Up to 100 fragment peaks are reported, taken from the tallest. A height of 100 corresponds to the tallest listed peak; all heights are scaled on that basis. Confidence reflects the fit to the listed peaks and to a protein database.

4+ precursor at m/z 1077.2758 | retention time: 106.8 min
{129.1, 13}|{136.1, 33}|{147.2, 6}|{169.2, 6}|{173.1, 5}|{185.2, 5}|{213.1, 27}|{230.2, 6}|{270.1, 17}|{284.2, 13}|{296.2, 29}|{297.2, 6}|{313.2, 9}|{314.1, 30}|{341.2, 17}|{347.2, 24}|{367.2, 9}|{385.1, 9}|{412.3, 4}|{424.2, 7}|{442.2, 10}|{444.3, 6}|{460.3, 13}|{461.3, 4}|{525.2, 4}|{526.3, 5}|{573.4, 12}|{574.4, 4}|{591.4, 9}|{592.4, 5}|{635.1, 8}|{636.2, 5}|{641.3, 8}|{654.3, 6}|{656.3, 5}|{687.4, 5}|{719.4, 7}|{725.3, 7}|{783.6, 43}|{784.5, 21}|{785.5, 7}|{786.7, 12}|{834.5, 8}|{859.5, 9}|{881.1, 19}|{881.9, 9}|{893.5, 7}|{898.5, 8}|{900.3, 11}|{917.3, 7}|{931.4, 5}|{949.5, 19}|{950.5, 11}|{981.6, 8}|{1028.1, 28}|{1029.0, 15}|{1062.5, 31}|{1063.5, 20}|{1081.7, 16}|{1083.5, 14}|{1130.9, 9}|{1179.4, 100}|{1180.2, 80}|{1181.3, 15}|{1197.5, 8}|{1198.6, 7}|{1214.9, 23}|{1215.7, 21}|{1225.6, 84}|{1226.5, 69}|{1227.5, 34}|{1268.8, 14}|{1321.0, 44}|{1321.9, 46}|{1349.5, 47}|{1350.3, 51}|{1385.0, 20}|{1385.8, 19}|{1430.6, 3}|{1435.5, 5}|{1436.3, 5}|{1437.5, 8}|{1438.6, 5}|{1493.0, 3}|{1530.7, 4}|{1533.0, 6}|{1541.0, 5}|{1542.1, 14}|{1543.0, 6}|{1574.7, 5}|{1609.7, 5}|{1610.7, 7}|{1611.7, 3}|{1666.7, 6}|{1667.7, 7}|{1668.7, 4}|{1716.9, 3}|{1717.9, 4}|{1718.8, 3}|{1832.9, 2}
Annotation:
mz,ion
147.2,y(1)+ +K
347.2,y(3)+ +SL
460.3,y(4)+ +I
573.4,y(5)+ +L
783.6,y(7)+ +PI
898.5,y(8)+ +D
1083.5,y(10)+ +NA
1268.8,y(12)+ +GK
635.1,y(12)++
1716.9,y(15)+ +WFD
1130.9,y(20)++
1179.4,y(21)++ +P
786.7,y(21)+++
1214.9,y(22)++ +A
881.1,y(24)+++ +PD
1349.5,y(25)++ +G
1385.0,y(26)++ +A
1435.5,y(27)++ +T
1493.0,y(28)++ +D
1028.1,y(29)+++ +P
444.3,b(4)+
591.4,b(5)+ +F
296.2,b(5)++
719.4,b(6)+ +Q
834.5,b(7)+ +D
949.5,b(8)+ +D
1062.5,b(9)+ +L
1225.6,b(10)+ +Y
1609.7,b(14)+
1666.7,b(15)+ +G
129.1,y(1)-H2O+
442.2,y(4)-H2O+
313.2,b(3)-H2O+
314.1,b(3)-NH3+
931.4,b(8)-H2O+
1197.5,a(10)+
1321.0,y(24)++ or b(36)+++
136.1,Imm-Y
461.3,y(4)+ 13C
592.4,b(5)+ 13C
784.5,y(7)+ 13C
950.5,b(8)+ 13C
1063.5,b(9)+ 13C
1226.5,b(10)+ 13C
1667.7,b(15)+ 13C
1717.9,y(15)+ 13C
Match: KSDLFQDDLYPDTAGPDAPVEAEDWFDGKNADPILISLK [99%]
Theoretical neutral mass: 4305.0641 Da; Precursor error: +2.3 ppm; Cleavages seen: 24 of 38; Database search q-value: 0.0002; Source protein: Coronin (coro1c.L, A0A1L8HZY6); Observed mass: 4305.074 Da

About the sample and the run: Biological source: Xenopus laevis. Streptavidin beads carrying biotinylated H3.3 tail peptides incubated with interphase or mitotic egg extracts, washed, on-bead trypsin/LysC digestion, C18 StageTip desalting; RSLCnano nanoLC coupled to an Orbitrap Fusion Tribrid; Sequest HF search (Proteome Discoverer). Recorded for this sample: material: egg extract; extract: biotinylated H3.3 N-terminal tail peptide pull-down, streptavidin beads. Digestion enzyme: trypsin. Fragmentation: HCD. MS2 resolution: low (0.5 m/z tolerance).